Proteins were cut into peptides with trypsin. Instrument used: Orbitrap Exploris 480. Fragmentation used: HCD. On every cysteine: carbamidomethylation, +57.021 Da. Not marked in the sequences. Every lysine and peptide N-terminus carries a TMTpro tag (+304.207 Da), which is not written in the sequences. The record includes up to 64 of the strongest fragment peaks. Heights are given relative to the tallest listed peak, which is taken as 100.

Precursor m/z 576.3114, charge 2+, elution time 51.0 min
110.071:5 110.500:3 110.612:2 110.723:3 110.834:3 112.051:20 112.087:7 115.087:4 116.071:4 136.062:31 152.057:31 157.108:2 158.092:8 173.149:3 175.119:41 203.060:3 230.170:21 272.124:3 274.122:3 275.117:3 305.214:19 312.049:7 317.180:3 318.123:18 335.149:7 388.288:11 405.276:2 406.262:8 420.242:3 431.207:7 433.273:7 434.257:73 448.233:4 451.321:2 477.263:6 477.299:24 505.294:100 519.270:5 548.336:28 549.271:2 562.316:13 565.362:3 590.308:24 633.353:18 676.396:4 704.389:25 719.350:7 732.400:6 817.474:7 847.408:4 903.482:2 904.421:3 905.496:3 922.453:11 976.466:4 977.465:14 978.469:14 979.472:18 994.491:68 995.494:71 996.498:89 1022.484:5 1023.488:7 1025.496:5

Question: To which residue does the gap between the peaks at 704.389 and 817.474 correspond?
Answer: Here the gap is 113.085, a match for leucine or isoleucine (L/I) with its residue mass of 113.084.

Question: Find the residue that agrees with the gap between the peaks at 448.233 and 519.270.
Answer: The interval measures 71.037 and matches alanine (A), residue mass 71.037.

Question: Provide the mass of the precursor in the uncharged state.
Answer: 1150.608 Da. Working: subtract the proton mass 1.00728 from the m/z, then multiply by 2.

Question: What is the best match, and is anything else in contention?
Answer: QEAALCR
Estimated confidence: secure, 99%

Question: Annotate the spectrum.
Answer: 175.119 [y1] | 704.389 [b4] | 590.308 [y5] | 305.214 [cleaved tag] | 633.353 [b3] | 318.123 [y2-17] | 562.316 [b2] | 158.092 [y1-17] | 431.207 [y3-17] | 817.474 [b5] | 433.273 [b1] | 719.350 [y6] | 112.087 [imm(R-17)] | 335.149 [y2] | 519.270 [y4] | 448.233 [y3] | 676.396 [a4] | 272.124 [int. EAA] | 405.276 [a1] | 157.108 [y1-18]

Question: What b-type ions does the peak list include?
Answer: b1, b2, b3, b4 and b5.

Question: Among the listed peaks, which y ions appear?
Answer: y1, y2, y3, y4, y5 and y6.

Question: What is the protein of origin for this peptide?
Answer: WW domain-containing transcription regulator protein 1 (WWTR1, Q9GZV5), residues 257 to 263.

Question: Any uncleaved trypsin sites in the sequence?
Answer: No missed cleavages.